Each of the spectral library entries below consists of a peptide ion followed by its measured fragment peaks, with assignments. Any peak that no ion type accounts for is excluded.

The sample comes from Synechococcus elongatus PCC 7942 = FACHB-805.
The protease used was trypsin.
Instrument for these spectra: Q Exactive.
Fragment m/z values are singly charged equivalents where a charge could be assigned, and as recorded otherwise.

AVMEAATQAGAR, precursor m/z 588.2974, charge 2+
143.118 | 999 [a2] / 171.113 | 677 [b2]
745.396 | 670 [y8] / 874.437 | 545 [y9]
674.362 | 312 [y7] / 603.321 | 251 [y6]
175.119 | 218 [y1] / 1005.474 | 204 [y10]
332.129 | 158 [int MEA] / 502.271 | 139 [y5]
374.215 | 120 [y4] / 431.195 | 98 [b4]
158.092 | 74 [y1-NH3]
Confidence: confident, 99%

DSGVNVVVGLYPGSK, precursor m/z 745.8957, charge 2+
388.220 | 999 [y4] / 136.076 | 895 [imm(Y)]
129.102 | 578 [y1-H2O] / 147.113 | 345 [y1]
242.077 | 298 [b3-H2O] / 260.088 | 263 [b3]
820.457 | 261 [y8] / 919.526 | 225 [y9]
130.086 | 203 [y1-NH3] / 551.283 | 201 [y5]
721.387 | 180 [y7] / 370.209 | 165 [y4-H2O]
185.056 | 154 [b2-H2O] / 242.114 | 144 [int PGS]
572.268 | 134 [b6] / 331.162 | 125 [a4]
291.167 | 119 [y3] / 271.139 | 104 [int GVN]
456.171 | 98 [b5-NH3] / 555.245 | 97 [b6-NH3]
359.156 | 97 [b4]
Confidence: confident, 99%

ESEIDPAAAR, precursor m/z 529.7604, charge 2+
485.282 | 999 [y5] / 175.118 | 289 [y1]
600.308 | 182 [y6] / 199.071 | 128 [b2-H2O]
328.113 | 128 [b3-H2O] / 189.087 | 104 [a2]
158.092 | 82 [y1-NH3] / 217.082 | 76 [b2]
317.191 | 72 [y3] / 346.124 | 49 [b3]
713.391 | 46 [y7] / 240.136 | 38 [int PAA]
112.087 | 31 [imm(R-NH3)]
Confidence: confident, 99%

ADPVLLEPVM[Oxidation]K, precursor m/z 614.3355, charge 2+
490.270 | 999 [y4] / 845.482 | 680 [y7]
310.213 | 528 [int PVL] / 294.147 | 488 [y2]
426.272 | 390 [y4-CH4SO] / 732.395 | 359 [y6]
284.124 | 307 [b3] / 129.102 | 229 [y1-H2O]
781.484 | 220 [y7-CH4SO] / 312.156 | 145 [int DPV]
147.113 | 134 [y1] / 619.320 | 130 [y5]
601.304 | 129 [y5-H2O] / 552.338 | 126 [int PVLLE]
159.077 | 119 [a2] / 496.278 | 110 [b5]
383.195 | 104 [b4] / 230.149 | 98 [y2-CH4SO]
276.137 | 82 [y2-H2O] / 944.542 | 80 [y8]
187.071 | 69 [b2] / 344.163 | 61 [int PVM[Oxidation]]
355.201 | 60 [a4] / 130.086 | 50 [y1-NH3]
Confidence: confident, 99%

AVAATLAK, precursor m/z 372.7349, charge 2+
143.118 | 999 [a2] / 574.355 | 638 [y6]
171.112 | 296 [b2] / 218.150 | 203 [y2]
244.129 | 189 [int AAT] / 226.118 | 123 [int AAT-H2O]
503.319 | 122 [y5] / 357.213 | 118 [int AATL]
432.282 | 99 [y4] / 331.234 | 95 [y3]
147.113 | 85 [y1] / 129.102 | 85 [y1-H2O]
201.123 | 76 [y2-NH3] / 268.165 | 53 [int ATL-H2O]
286.175 | 47 [int ATL] / 187.144 | 42 [int TL-CO]
143.082 | 40 [int AA] / 215.139 | 39 [int TL]
130.086 | 38 [y1-NH3] / 242.150 | 36 [b3]
556.344 | 35 [y6-H2O] / 200.139 | 31 [y2-H2O]
115.087 | 28 [int AA-CO] / 673.422 | 26 [y7]
157.133 | 26 [int LA-CO] / 197.128 | 24 [int TL-H2O]
485.306 | 16 [y5-H2O] / 173.092 | 15 [int AT]
185.128 | 13 [int LA] / 155.081 | 12 [int AT-H2O]
Confidence: confident, 99%

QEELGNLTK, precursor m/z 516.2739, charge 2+
532.309 | 999 [y5] / 248.160 | 639 [y2]
241.082 | 595 [b2-NH3] / 147.113 | 489 [y1]
129.102 | 411 [y1-H2O] / 645.392 | 362 [y6]
653.286 | 342 [b6-H2O] / 130.087 | 295 [y1-NH3]
370.125 | 289 [b3-NH3] / 215.139 | 286 [int LT]
285.156 | 217 [int LGN] / 240.098 | 207 [b2-H2O]
774.434 | 203 [y7] / 197.128 | 200 [int LT-H2O]
187.145 | 195 [int LT-CO] / 172.072 | 194 [int GN]
230.113 | 180 [a2] / 756.418 | 162 [y7-H2O]
361.246 | 150 [y3] / 766.375 | 132 [b7-H2O]
369.141 | 131 [b3-H2O] / 230.150 | 125 [y2-H2O]
258.108 | 101 [b2] / 243.133 | 96 [int EL]
475.287 | 85 [y4] / 903.477 | 75 [y8]
225.123 | 69 [int EL-H2O] / 387.151 | 66 [b3]
386.205 | 46 [int GNLT] / 143.118 | 44 [int LG-CO]
414.197 | 39 [int ELGN] / 171.113 | 34 [int LG]
Confidence: confident, 99%